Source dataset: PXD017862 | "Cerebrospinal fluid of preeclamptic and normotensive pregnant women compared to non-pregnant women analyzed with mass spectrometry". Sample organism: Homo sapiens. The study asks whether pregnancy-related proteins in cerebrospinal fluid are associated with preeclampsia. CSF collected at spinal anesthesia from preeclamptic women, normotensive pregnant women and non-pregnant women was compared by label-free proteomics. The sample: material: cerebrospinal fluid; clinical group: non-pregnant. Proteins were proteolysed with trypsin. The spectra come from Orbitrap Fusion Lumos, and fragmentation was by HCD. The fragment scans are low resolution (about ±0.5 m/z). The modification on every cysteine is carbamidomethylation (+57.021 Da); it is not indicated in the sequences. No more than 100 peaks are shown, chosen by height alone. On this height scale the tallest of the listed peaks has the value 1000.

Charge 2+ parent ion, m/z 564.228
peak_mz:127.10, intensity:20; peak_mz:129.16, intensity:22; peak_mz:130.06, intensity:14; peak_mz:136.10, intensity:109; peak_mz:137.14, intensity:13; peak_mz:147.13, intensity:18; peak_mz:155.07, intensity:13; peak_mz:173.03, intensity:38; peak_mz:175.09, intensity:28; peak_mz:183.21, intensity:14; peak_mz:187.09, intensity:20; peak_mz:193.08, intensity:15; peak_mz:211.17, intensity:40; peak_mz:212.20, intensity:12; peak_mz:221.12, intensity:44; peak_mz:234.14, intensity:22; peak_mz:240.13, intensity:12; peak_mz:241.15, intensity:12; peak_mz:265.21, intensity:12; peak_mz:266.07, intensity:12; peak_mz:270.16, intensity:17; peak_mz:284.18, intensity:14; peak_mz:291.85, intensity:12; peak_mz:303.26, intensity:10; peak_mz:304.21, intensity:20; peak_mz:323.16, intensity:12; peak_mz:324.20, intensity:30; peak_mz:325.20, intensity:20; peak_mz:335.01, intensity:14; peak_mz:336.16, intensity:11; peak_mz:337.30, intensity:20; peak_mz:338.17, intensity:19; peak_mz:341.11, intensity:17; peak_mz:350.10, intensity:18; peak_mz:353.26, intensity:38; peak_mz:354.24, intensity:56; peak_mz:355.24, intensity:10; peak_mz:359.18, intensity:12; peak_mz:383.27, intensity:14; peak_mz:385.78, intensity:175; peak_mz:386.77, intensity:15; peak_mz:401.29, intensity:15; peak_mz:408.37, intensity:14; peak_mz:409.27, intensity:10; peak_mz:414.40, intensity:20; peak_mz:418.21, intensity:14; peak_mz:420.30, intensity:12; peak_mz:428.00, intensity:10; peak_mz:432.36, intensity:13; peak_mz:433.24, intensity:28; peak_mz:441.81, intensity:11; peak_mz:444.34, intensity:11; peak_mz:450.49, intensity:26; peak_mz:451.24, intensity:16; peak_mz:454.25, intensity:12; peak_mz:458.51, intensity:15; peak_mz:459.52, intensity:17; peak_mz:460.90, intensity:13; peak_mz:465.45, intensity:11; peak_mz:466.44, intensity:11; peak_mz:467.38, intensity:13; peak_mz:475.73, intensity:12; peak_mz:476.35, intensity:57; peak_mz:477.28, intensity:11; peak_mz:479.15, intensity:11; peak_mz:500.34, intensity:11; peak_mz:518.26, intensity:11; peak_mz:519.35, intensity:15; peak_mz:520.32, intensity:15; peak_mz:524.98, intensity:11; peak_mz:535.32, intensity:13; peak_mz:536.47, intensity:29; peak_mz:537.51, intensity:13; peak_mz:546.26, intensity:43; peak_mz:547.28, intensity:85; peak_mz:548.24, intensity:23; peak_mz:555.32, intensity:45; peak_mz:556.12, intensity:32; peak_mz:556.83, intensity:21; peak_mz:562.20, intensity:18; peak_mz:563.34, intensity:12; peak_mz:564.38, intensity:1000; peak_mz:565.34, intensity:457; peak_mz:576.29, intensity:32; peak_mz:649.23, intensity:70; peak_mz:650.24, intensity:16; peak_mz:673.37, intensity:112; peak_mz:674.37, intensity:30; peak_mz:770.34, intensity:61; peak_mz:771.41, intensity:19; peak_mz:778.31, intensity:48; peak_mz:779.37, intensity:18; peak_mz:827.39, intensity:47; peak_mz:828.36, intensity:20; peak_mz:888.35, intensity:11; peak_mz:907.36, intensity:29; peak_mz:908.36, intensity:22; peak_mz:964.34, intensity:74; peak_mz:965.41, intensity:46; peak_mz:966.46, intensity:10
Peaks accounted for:
175.09,y1+
193.08,a2+
221.12,b2+
304.21,y2+
350.10,b3+
433.24,y3+
454.25,y7++
479.15,b4+
555.32,prec-H2O++
562.20,y4+
649.23,y5+
650.24,y5+ M+1
778.31,y6+
779.37,y6+ M+1
907.36,y7+
964.34,y8+
965.41,y8+ M+1
Sequence: YGEESEEER (99%)
Formula: C45H66N12O22
Backbone bonds with an ion: 8 of 8
Protein match: Secretogranin-1 (CHGB, P05060)
Measured neutral mass: 1126.441 Da